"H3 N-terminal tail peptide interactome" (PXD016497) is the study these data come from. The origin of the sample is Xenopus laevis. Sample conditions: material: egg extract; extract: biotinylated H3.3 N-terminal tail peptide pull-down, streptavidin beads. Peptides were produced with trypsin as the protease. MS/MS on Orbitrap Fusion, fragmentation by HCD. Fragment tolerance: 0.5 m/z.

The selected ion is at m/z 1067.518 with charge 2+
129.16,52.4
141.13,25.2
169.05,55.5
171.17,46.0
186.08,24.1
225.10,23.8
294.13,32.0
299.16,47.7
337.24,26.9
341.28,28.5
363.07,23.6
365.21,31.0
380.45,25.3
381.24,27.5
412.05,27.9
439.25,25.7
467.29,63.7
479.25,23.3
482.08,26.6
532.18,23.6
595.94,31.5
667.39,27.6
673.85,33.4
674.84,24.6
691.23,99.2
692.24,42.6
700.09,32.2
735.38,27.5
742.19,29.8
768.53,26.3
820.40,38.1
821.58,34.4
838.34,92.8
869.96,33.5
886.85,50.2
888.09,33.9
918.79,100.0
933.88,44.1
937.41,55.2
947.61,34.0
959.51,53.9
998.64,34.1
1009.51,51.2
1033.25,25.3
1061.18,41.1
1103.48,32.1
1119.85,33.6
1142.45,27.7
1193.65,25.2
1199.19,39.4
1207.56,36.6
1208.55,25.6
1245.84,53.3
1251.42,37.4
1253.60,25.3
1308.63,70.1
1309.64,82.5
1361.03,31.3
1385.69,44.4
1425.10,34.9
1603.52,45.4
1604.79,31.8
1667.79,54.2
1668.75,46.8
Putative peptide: IGQPAPDFTAQAVM[Oxidation]PDGQFK (confidence 99%)
Mods: oxidation on M14
Theoretical neutral mass: 2133.0201 Da
Matched intensity: 35%
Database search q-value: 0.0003
Measured neutral mass: 2133.021 Da
Assignments:
129.16,52.4 = y1-H2O
141.13,25.2 = ?
169.05,55.5 = ?
171.17,46.0 = b2
186.08,24.1 = ?
225.10,23.8 = ?
294.13,32.0 = y2
299.16,47.7 = b3
337.24,26.9 = ?
341.28,28.5 = ?
363.07,23.6 = ?
365.21,31.0 = ?
380.45,25.3 = ?
381.24,27.5 = ?
412.05,27.9 = ?
439.25,25.7 = a5
467.29,63.7 = b5
479.25,23.3 = y4
482.08,26.6 = ?
532.18,23.6 = ?
595.94,31.5 = ?
667.39,27.6 = ?
673.85,33.4 = ?
674.84,24.6 = ?
691.23,99.2 = y6
692.24,42.6 = y6 isotope
700.09,32.2 = ?
735.38,27.5 = ?
742.19,29.8 = ?
768.53,26.3 = ?
820.40,38.1 = ?
821.58,34.4 = ?
838.34,92.8 = y7
869.96,33.5 = y16++
886.85,50.2 = ?
888.09,33.9 = ?
918.79,100.0 = ?
933.88,44.1 = ?
937.41,55.2 = y8
947.61,34.0 = ?
959.51,53.9 = ?
998.64,34.1 = b10
1009.51,51.2 = ?
1033.25,25.3 = ?
1061.18,41.1 = ?
1103.48,32.1 = ?
1119.85,33.6 = ?
1142.45,27.7 = ?
1193.65,25.2 = ?
1199.19,39.4 = ?
1207.56,36.6 = y11
1208.55,25.6 = y11 isotope
1245.84,53.3 = ?
1251.42,37.4 = ?
1253.60,25.3 = ?
1308.63,70.1 = y12
1309.64,82.5 = ?
1361.03,31.3 = ?
1385.69,44.4 = ?
1425.10,34.9 = ?
1603.52,45.4 = ?
1604.79,31.8 = ?
1667.79,54.2 = y15
1668.75,46.8 = y15 isotope